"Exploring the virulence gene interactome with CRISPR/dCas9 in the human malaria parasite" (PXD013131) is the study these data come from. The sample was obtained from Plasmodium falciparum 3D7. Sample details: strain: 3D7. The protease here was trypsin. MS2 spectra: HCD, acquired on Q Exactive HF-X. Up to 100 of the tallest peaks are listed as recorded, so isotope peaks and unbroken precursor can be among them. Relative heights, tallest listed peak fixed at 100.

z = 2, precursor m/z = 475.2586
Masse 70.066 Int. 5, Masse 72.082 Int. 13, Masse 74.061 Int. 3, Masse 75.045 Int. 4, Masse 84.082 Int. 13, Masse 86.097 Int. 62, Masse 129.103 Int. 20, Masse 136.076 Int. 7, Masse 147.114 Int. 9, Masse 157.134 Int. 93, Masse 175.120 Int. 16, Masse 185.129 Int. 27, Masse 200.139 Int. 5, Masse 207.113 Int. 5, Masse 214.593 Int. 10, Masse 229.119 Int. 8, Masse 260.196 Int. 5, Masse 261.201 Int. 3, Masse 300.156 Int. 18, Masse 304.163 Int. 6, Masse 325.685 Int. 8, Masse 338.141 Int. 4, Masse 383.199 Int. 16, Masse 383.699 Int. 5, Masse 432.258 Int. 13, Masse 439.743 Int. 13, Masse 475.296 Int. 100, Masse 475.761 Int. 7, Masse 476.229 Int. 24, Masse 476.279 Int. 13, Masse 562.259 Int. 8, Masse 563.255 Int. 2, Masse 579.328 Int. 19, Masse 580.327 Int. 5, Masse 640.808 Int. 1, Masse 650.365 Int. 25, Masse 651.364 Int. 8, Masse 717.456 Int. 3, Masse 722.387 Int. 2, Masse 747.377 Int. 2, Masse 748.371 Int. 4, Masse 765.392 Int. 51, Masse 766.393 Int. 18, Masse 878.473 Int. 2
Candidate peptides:
- ALDAFKER (confident)
Mods: none | Explained intensity: 63% | Source protein: 2-Cys peroxiredoxin (tpx1, Q9N699) | Taxon: Plasmodium falciparum | Neutral mass: 948.503 Da | Residues the ladder does not order: none
What each peak is:
- imm(K-NH3), 84.082
- imm(L/I), 86.097
- a2, 157.134
- y1, 175.120
- b2, 185.129
- internal LD, 229.119
- b3, 300.156
- y2, 304.163
- y5 2+, 325.685
- y6 2+, 383.199
- y6 2+ isotope, 383.699
- y3, 432.258
- y7 2+, 439.743
- y4, 579.328
- y4 isotope, 580.327
- y5, 650.365
- y5 isotope, 651.364
- y6-H2O, 747.377
- y6-NH3, 748.371
- y6, 765.392
- y6 isotope, 766.393
- y7, 878.473